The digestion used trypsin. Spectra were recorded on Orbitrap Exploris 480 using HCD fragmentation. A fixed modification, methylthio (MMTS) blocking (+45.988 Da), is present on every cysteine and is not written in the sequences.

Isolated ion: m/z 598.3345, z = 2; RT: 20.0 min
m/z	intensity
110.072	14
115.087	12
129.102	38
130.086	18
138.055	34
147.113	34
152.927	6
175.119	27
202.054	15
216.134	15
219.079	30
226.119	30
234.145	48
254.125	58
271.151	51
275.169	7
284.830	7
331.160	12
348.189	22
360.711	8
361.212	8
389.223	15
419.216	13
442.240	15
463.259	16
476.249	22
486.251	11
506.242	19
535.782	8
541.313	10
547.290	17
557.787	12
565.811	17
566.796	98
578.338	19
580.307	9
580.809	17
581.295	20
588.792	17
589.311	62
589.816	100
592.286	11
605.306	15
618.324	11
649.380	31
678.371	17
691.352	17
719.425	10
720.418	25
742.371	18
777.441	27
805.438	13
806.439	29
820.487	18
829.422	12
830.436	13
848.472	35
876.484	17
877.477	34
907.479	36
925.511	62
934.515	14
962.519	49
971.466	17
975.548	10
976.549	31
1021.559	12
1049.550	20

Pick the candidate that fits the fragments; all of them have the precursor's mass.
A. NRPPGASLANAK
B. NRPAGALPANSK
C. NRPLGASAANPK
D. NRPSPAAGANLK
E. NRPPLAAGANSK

Chosen: E (NRPPLAAGANSK).

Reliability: almost certain, 99%
Assignments: [(589.82, "precursor-NH3++"), (925.51, "y10"), (254.13, "b2-NH3"), (271.15, "b2"), (962.52, "b10"), (234.15, "y2"), (129.10, "y1-H2O"), (848.47, "b9"), (147.11, "y1"), (649.38, "b6"), (777.44, "b8"), (720.42, "b7"), (476.25, "y5"), (348.19, "y3"), (1049.55, "b11"), (578.34, "b5"), (130.09, "y1-NH3"), (547.29, "y6"), (463.26, "y10++"), (389.22, "b8++"), (216.13, "y2-H2O"), (331.16, "y3-NH3"), (1021.56, "a11"), (618.32, "y7"), (541.31, "y11++"), (360.71, "b7++")]